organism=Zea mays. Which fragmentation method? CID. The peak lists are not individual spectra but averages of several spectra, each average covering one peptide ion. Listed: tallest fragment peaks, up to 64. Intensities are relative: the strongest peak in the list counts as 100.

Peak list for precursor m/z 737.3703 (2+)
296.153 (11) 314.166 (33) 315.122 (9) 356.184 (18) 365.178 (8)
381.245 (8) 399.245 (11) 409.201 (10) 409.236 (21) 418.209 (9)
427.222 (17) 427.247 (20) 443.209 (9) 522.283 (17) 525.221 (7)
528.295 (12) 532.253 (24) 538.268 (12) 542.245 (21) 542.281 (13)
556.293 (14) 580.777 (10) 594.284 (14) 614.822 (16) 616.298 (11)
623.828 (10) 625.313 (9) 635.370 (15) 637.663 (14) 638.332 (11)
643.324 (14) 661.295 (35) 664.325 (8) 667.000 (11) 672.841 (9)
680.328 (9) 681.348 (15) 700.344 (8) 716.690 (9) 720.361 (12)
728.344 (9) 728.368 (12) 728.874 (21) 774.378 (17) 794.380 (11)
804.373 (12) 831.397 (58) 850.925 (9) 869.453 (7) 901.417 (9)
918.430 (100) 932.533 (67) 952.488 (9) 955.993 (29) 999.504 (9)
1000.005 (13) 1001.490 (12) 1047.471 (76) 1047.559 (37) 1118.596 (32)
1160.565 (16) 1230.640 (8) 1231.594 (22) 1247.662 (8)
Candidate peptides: {"ELALESGIENWGR": 0.99}
Chemical formula: C64H100N18O22; Calculated mass: 1472.7260 Da; Explained intensity: 51%; Bonds covered: 10 of 12; Stretches of unproven order: W11-R13
Fragment matches:
296.153 (11)[b(3)-H2O] 314.166 (33)[b(3)] 315.122 (9)[?] 356.184 (18)[?] 365.178 (8)[?]
381.245 (8)[?] 399.245 (11)[?] 409.201 (10)[?] 409.236 (21)[b(4)-H2O] 418.209 (9)[y(3)]
427.222 (17)[?] 427.247 (20)[b(4)] 443.209 (9)[?] 522.283 (17)[?] 525.221 (7)[?]
528.295 (12)[a(5)] 532.253 (24)[y(4)] 538.268 (12)[b(5)-H2O] 542.245 (21)[?] 542.281 (13)[?]
556.293 (14)[b(5)] 580.777 (10)[y(10)²⁺] 594.284 (14)[?] 614.822 (16)[?] 616.298 (11)[y(11)²⁺]
623.828 (10)[?] 625.313 (9)[b(6)-H2O] 635.370 (15)[?] 637.663 (14)[?] 638.332 (11)[?]
643.324 (14)[b(6)] 661.295 (35)[y(5)] 664.325 (8)[y(12)-NH3²⁺] 667.000 (11)[?] 672.841 (9)[y(12)²⁺]
680.328 (9)[?] 681.348 (15)[?] 700.344 (8)[b(7)] 716.690 (9)[?] 720.361 (12)[?]
728.344 (9)[?] 728.368 (12)[precursor-H2O²⁺] 728.874 (21)[precursor-H2O²⁺ M+1] 774.378 (17)[y(6)] 794.380 (11)[?]
804.373 (12)[?] 831.397 (58)[y(7)] 850.925 (9)[?] 869.453 (7)[?] 901.417 (9)[y(8)-NH3]
918.430 (100)[y(8)] 932.533 (67)[?] 952.488 (9)[?] 955.993 (29)[?] 999.504 (9)[?]
1000.005 (13)[?] 1001.490 (12)[?] 1047.471 (76)[y(9)] 1047.559 (37)[?] 1118.596 (32)[?]
1160.565 (16)[y(10)] 1230.640 (8)[?] 1231.594 (22)[y(11)] 1247.662 (8)[?]